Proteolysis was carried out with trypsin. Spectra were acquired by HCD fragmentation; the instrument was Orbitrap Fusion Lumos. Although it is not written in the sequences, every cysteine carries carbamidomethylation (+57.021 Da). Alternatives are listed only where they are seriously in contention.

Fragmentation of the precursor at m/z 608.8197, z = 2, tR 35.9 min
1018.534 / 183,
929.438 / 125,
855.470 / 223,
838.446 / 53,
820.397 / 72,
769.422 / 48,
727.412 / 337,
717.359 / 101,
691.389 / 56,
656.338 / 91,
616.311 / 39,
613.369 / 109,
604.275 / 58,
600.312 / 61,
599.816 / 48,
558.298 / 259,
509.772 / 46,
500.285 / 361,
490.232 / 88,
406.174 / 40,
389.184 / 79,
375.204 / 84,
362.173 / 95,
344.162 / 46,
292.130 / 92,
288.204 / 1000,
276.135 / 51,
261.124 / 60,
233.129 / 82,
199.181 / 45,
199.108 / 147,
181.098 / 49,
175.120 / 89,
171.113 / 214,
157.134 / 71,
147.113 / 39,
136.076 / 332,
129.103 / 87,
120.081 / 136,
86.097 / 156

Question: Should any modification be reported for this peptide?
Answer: Nope.

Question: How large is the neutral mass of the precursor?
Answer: (m/z − 1.00728) × 2 = 1215.625 Da.

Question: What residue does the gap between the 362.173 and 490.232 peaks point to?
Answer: The gap is 128.059, which matches glutamine (Q), residue mass 128.059.

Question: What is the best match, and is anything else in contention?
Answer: TPYQNLPDLR
Certainty: 0.99

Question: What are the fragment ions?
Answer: y1 175.120, y2 288.204, y4 500.285, y5 613.369, y6 727.412, y7 855.470, y8 1018.534, y8++ 509.772, y9++ 558.298, b2 199.108, b3 362.173, b4 490.232, b5 604.275, b6 717.359, b8 929.438, y7-NH3 838.446, b2-H2O 181.098, b3-H2O 344.162, a2 171.113, parent-H2O++ 599.816, parent-NH3++ 600.312, internal PY-CO 233.129, internal PY 261.124, internal YQ 292.130, internal PYQ 389.184, internal YQN 406.174, internal PYQNL 616.311, Imm-L/I 86.097, Imm-Y 136.076

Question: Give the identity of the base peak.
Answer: The m/z 288.204 peak is y2, meaning the last 2 residues (LR), charge 1+.

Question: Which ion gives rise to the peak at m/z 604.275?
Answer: Peak at m/z 604.275, assigned b5: the first 5 residues (TPYQN), charge 1+.